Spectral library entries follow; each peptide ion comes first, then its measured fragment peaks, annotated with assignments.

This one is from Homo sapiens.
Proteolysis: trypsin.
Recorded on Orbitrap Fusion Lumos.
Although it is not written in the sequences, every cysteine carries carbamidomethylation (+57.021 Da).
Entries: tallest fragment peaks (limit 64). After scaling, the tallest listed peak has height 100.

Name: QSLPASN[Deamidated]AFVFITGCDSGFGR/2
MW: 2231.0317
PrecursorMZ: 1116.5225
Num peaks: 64
178.220 12
198.087 16 b2-H2O
235.092 10
256.128 9 internal-PAS
263.087 19
265.085 13
311.172 18 b3-H2O
317.218 30
329.182 10 b3
345.157 10
369.212 8 internal-SLPA
371.157 15 internal-PASN[Deamidated]
376.177 10
409.211 9 b4-NH3
442.194 10 internal-PASN[Deamidated]A
460.206 13
523.264 25 y5
573.295 9
582.282 9
589.269 8
628.401 63
629.406 100
688.333 14
799.534 10
800.520 8
855.340 16 y8
877.494 10
952.445 9 y18²⁺
956.382 29 y9
984.559 15
985.568 15
1069.473 16 y10
1072.614 13
1073.615 21
1074.633 9
1107.557 20
1159.543 11
1160.527 10
1161.558 9
1209.676 22
1210.665 24
1212.695 10
1216.538 42 y11
1246.578 11
1247.583 16
1315.613 16 y12
1316.603 17
1323.778 11
1324.753 18
1325.801 11
1462.657 21 y13
1502.697 10
1504.685 21
1533.729 22 y14
1539.878 13
1585.773 10
1601.792 13
1602.766 27
1603.771 48
1648.761 10 y15
1649.742 17
1735.755 15 y16
1736.780 10
1903.854 29 y18
Confidence: secure, 99%

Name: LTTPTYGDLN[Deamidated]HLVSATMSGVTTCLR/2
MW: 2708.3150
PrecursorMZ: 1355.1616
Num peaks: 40
162.302 15
175.118 28 y1
178.218 58
194.902 14
377.322 16
496.600 19
515.283 18
534.219 40 internal-PTYGD
650.336 29 y5
807.415 19
849.412 18 b8
881.380 20
893.448 32 y8
948.909 17
1024.509 18 y9
1036.636 16
1099.518 22
1125.518 32 y10
1190.067 22
1197.571 33 y22²⁺
1198.077 85 y22²⁺ iso1
1214.557 32 b11
1248.603 32
1283.609 81 y12
1284.609 100 y12 iso1
1327.656 30 b12
1328.640 23
1338.656 20
1346.657 52 p-NH3²⁺
1382.670 48 y13
1383.681 63 y13 iso1
1427.728 32
1495.766 60 y14
1496.760 74 y14 iso1
1632.793 40 y15
1633.818 76
1747.835 27 y16
1748.858 54
1750.954 18
1861.905 34
Confidence: probable, 95%

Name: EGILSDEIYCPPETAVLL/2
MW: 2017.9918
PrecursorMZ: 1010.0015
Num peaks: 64
173.091 8
178.194 27
185.165 9
187.071 10 b2
195.112 10
213.160 7
227.102 8
245.186 33 y2
272.160 10 a3
283.143 5
296.161 11
300.155 25 b3
310.140 14 internal-PET-H2O
324.155 50 internal-PPE
328.151 7 internal-PET
332.109 7 internal-SDE
340.509 6
356.163 7
358.163 10 internal-DEI
376.186 8
381.174 8
391.236 6
395.228 7 b4-H2O
397.209 7
399.186 7 internal-PETA
407.193 100
413.240 10 b4
425.204 31 internal-PPET
427.180 6
445.194 16 internal-LSDE
468.247 9
478.229 34
482.262 15 b5-H2O
484.193 9
496.241 32 internal-PPETA
558.279 9
567.225 13
567.314 13
595.309 52 internal-PPETAV
597.293 9 b6-H2O
615.292 8 b6
618.262 9
619.255 15
620.261 19
631.247 6
655.336 7
656.272 10
680.399 7
708.389 19
726.331 22 b7-H2O
728.380 6
744.342 31 b7
755.339 9
829.416 6
839.481 70 y8
857.425 30 b8
907.402 8
1002.475 12 b9-H2O
1020.488 32 b9
1067.435 15
1089.509 8
1152.515 14
1162.502 14 b10-H2O
1180.518 58 b10
Confidence: secure, 99%